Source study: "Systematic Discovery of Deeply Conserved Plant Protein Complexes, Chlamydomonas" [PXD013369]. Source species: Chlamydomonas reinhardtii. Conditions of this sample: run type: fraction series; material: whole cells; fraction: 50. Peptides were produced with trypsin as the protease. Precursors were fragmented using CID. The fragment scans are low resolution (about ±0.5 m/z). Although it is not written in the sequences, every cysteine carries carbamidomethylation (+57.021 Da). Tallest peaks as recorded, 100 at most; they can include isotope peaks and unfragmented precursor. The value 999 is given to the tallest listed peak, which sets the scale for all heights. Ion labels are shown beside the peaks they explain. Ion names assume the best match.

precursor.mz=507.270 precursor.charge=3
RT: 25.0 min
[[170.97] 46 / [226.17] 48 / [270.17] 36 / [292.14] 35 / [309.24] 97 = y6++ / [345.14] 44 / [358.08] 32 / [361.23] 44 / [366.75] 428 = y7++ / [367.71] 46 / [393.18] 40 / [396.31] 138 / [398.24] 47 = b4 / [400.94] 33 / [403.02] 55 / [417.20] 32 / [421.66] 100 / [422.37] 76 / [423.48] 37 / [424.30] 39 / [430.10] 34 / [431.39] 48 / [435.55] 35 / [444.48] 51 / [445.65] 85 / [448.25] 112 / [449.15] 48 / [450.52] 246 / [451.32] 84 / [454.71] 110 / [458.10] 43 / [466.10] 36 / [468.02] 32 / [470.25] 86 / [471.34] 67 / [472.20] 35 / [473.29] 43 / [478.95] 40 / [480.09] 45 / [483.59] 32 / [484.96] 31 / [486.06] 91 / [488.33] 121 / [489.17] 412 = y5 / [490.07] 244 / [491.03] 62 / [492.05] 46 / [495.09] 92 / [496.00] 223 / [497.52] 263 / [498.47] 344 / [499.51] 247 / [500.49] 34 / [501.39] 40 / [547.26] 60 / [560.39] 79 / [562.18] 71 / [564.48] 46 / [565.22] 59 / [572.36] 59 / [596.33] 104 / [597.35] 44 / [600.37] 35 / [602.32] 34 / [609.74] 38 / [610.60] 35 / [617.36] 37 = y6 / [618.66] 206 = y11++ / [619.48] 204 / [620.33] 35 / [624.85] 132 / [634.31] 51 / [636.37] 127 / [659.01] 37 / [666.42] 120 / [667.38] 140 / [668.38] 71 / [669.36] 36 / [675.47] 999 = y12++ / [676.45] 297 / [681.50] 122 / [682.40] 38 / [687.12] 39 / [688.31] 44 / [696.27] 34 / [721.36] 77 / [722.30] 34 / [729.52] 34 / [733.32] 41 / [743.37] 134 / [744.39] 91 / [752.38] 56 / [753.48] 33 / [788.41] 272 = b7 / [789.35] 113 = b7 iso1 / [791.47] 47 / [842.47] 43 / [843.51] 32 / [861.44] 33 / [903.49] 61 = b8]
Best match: GIINKFDDKPGGMK (prob. 99%)
Modified residues: none; Chemical formula: C67H110N18O20S; Cleavages seen: 6 of 13; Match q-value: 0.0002; Organism: Chlamydomonas reinhardtii; Precursor neutral mass: 1518.788 Da